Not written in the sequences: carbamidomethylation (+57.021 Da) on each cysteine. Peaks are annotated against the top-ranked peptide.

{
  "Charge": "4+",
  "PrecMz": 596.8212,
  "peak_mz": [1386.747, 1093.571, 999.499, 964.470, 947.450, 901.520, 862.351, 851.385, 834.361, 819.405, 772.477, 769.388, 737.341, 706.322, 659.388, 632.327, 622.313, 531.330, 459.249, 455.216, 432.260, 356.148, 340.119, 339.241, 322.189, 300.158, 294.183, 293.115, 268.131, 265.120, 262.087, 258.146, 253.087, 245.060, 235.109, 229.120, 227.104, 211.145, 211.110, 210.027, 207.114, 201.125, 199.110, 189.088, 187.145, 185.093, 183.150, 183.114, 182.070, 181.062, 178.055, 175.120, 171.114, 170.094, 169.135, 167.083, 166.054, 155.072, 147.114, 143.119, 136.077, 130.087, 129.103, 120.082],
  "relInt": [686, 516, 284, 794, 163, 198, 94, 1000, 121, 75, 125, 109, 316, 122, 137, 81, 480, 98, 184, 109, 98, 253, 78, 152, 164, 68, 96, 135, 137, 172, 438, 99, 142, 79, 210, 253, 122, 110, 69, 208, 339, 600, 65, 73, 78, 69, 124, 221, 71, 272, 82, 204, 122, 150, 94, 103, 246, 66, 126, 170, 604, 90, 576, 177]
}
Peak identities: 147.114 is y1 +K, 632.327 is y5, 769.388 is y6 +H, 1093.571 is y9 +PNL, 1386.747 is y12 +PPV, 262.087 is b2 +NM(ox), 129.103 is y1-H2O, 130.087 is y1-NH3, 258.146 is y2-NH3, 245.060 is b2-NH3
Putative peptide: NM(ox)LPSTPLKPPVPNLHEDIQK
Certainty: very likely, 90%
PTMs: oxidation on M2
Elemental formula: C106H174N28O32S
Mass error: -0.5 ppm
Protein: Protein transport protein Sec24A (SEC24A, O95486)
Residues: 358-378
Protein's organism: Homo sapiens

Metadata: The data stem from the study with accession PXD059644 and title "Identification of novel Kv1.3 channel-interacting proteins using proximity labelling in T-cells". The biological material was derived from Homo sapiens. Recorded for this sample: strain: Jurkat clone E6-1; material: cells; medium: RPMI-1640 with 10% FBS. Digested with trypsin. Mass spectrometer used: Q Exactive. Charge deconvolution was applied to those fragments whose charge was readable.